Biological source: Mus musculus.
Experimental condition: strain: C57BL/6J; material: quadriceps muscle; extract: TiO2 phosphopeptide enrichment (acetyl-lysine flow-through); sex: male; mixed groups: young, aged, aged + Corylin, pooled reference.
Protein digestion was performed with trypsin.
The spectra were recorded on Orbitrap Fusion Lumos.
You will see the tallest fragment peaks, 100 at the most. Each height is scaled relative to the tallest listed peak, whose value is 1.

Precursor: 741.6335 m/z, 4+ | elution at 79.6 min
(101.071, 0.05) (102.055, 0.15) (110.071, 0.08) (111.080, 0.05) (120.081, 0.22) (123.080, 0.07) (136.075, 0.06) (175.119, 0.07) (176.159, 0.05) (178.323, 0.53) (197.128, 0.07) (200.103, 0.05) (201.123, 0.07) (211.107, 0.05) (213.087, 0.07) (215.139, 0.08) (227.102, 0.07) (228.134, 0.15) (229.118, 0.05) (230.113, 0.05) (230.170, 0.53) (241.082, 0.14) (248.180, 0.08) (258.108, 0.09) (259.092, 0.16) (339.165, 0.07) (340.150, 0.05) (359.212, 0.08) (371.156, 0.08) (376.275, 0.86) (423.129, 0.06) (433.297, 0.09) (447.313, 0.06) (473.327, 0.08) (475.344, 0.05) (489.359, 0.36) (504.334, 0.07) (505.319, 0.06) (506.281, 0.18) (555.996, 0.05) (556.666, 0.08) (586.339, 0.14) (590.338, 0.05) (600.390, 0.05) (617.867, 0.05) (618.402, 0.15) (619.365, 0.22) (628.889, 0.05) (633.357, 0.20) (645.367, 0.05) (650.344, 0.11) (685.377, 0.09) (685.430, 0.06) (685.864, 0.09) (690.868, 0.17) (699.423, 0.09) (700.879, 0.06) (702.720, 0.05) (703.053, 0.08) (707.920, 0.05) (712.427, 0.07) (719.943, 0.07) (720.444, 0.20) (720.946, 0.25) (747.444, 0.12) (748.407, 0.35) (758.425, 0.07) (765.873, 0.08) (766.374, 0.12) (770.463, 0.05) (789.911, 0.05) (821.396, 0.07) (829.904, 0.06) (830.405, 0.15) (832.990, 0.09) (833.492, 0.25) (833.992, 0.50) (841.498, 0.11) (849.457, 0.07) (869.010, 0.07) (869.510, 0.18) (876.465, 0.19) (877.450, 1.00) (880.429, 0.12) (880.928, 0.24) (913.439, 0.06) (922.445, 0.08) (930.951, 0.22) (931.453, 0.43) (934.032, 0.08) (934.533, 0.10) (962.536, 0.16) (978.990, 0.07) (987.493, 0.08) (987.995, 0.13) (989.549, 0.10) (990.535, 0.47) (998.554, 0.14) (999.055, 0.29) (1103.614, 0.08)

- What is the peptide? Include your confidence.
  [TMT6plex]-QFLEELLTTQC[Trioxidation]DRFSQEEIK[TMT6plex]
Reliability: probable, 90%

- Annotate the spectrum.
  immonium Q	101.071
immonium E	102.055
immonium F	120.081
whole tag	230.170
y1	376.275
internal C[Trioxidation]DR	423.129
y2	489.359
y3-H2O	600.390
y3	618.402
y8++	633.357
y9++	690.868
y4	747.444
y10++	766.374
y11-H2O++	821.396
y11++	830.405
b5	876.465
y12++	880.928
y13-H2O++	922.445
y13++	931.453
y6	962.536
y14-H2O++	978.990
y14++	987.995
b6	989.549

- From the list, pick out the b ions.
  b5 and b6.

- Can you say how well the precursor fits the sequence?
  The theoretical m/z is 741.6323, which gives an error of +1.7 ppm.